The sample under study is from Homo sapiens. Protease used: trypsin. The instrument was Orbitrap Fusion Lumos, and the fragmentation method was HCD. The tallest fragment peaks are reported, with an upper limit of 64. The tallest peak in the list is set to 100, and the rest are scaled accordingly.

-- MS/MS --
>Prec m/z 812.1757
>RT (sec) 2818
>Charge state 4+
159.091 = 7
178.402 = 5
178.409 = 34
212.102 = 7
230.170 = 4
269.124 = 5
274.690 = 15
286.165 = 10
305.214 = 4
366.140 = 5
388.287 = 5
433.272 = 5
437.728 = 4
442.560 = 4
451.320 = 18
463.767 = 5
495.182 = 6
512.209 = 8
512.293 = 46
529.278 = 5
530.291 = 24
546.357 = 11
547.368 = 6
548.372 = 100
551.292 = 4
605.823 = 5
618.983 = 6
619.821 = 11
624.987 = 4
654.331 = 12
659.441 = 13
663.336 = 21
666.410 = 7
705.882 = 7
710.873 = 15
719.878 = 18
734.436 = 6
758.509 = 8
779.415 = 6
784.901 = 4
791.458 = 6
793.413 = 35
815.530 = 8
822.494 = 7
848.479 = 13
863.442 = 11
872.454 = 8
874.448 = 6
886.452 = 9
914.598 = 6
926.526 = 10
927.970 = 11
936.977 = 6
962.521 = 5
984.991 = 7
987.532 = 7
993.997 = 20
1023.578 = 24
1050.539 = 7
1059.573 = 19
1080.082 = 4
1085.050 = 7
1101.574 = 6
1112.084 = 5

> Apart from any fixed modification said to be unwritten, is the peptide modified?
Yes, as follows: a TMTpro tag on the N-terminus and a TMTpro tag on K25.

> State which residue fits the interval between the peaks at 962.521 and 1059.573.
Observed 97.052, residue mass 97.053, matched to proline (P).

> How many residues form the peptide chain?
The peptide is 25 residues long.

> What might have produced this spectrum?
[+304.2071]-FNGGGHINHSIFWTNLSPNGGGEPK[+304.2071]
Confidence: high, 99%

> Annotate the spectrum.
y2: 548.37
b12²⁺: 793.41
y8²⁺: 530.29
b10²⁺: 663.34
b15²⁺: 994.00
y8: 1059.57
b11²⁺: 719.88
y1: 451.32
b11-H2O²⁺: 710.87
y2²⁺: 274.69
y6: 848.48
b10-H2O²⁺: 654.33
b9²⁺: 619.82
b14-H2O²⁺: 927.97
b13²⁺: 886.45
internal PNGGGE: 512.21
b16²⁺: 1050.54
b17-H2O²⁺: 1085.05
internal PN: 212.10
b15-H2O²⁺: 984.99
b7: 987.53
W immonium: 159.09
y4: 734.44
b6: 874.45
y5: 791.46
b8: 1101.57
b14²⁺: 936.98
b12³⁺: 529.28
y7: 962.52
internal PNG: 269.12
b10³⁺: 442.56
b12-NH3²⁺: 784.90
intact tag: 305.21
b8²⁺: 551.29
b6²⁺: 437.73
b14³⁺: 624.99

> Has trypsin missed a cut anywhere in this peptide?
The peptide contains none.